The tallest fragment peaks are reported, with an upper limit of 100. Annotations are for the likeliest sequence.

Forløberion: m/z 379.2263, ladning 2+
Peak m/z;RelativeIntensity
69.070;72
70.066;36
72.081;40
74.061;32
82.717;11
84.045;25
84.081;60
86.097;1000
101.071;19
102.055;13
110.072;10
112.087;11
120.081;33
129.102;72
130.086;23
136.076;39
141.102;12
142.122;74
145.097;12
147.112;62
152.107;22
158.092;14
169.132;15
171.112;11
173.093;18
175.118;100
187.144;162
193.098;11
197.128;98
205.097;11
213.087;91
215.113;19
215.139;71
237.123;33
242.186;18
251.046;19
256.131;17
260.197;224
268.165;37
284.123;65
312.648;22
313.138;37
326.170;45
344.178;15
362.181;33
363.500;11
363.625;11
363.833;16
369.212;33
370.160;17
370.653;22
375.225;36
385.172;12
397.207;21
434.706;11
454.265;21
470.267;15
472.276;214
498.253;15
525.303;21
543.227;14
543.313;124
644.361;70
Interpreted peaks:
y1+ +K	147.112
y2+ +L	260.197
y3+ +D	375.225
y4+ +P	472.276
y5+ +A	543.313
y6+ +T	644.361
b2+ +IT	215.139
b5+ +APD	498.253
y1-H2O+	129.102
y1-NH3+	130.086
y2-H2O+	242.186
y4-H2O+	454.265
y5-H2O+	525.303
b2-H2O+	197.128
b3-H2O+	268.165
a2+	187.144
int. TA-CO	145.097
int. TA	173.093
int. PD	213.087
int. APD	284.123
int. PDL	326.170
int. TAPD	385.172
int. APDL	397.207
Imm-P	70.066
Imm-T	74.061
Imm-K-NH3	84.081
Imm-L/I	86.097
Top hit: ITAPDLK
Confidence in the match: secure, 99%
Chemical formula: C34H60N8O11 | Monoisotopic mass: 756.4382 Da | Precursor error: -0.1 ppm | Share of listed intensity explained: 75% | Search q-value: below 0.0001 | Protein's organism: Bacillus atrophaeus | Observed mass: 756.438 Da | Order not shown by the fragments: none

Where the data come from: The specimen is from Bacillus atrophaeus ATCC 9372. Recorded for this sample: strain: ATCC 9372; material: spores; extract: SDS-PAGE single band, trypsin digest. Proteins were cut into peptides with trypsin. The mass spectrometer was Q Exactive HF.